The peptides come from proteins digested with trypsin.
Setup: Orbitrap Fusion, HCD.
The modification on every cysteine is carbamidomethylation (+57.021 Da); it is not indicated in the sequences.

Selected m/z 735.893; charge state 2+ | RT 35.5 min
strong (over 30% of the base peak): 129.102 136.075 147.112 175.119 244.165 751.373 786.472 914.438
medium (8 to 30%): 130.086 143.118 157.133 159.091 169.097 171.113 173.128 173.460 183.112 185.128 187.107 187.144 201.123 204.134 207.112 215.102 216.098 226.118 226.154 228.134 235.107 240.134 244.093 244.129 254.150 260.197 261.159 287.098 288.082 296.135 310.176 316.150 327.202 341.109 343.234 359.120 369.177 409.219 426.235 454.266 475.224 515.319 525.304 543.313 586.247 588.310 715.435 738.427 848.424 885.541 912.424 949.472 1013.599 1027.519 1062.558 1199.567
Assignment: VDDGAQVASITAVPK (firm)
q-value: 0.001; Order taken from the database: V1-D2, D3-A5, S9-I10, T11-A12
Peak identities: y1-H2O (129.102), y1-NH3 (130.086), y1 (147.112), a2 (187.107), b2 (215.102), y2-H2O (226.154), internal DGA (244.093), y2 (244.165), internal DDG (288.082), y3 (343.234), internal DDGA (359.120), y5 (515.319), b6 (586.247), y7 (715.435), y8 (786.472), y9 (885.541), y10 (1013.599)